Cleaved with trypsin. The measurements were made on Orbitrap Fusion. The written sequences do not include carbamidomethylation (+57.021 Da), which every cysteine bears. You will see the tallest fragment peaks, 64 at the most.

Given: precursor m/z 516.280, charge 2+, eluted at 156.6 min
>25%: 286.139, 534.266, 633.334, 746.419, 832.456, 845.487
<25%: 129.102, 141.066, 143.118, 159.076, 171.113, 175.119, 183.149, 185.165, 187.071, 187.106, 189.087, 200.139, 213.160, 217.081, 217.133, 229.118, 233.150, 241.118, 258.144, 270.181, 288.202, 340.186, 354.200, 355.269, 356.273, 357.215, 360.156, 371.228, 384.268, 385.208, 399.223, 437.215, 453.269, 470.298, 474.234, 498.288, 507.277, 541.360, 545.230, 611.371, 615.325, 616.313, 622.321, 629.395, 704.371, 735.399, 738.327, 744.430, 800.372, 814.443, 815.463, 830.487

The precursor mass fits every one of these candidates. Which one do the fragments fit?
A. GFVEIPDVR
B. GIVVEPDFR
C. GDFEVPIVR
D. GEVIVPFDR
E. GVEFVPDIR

D
b and y ions matched to peaks: 1 for A, 6 for B, 1 for C, 10 for D and 4 for E.

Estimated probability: 99%
Fragment annotation:
175.119,y1
437.215,y3
534.266,y4
633.334,y5
746.419,y6
845.487,y7
187.071,b2
286.139,b3
399.223,b4
498.288,b5
615.325,y5-H2O
616.313,y5-NH3
159.076,a2
258.144,a3
371.228,a4
470.298,a5
507.277,parent-H2O^2+
185.165,int(VI-CO)
213.160,int(VI)
229.118,int(EV)
360.156,int(PFD)